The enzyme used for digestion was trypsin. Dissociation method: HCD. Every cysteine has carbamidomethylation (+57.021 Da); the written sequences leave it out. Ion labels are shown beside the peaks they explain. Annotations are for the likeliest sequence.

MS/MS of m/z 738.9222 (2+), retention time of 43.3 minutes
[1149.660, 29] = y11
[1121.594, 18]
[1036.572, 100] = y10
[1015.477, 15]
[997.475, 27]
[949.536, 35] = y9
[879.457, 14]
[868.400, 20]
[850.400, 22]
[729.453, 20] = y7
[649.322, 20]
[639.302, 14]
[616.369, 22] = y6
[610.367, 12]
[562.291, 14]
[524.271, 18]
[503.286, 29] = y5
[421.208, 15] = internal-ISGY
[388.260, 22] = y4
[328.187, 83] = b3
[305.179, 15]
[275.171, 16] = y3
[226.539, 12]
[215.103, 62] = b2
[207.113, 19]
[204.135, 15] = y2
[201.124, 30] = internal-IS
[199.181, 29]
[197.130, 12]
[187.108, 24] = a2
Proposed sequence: VDLISGYILDIAGK 99%
Modified residues: none
Theoretical neutral mass: 1475.8235 Da
Share of listed intensity explained: 64%
Neutral mass: 1475.830 Da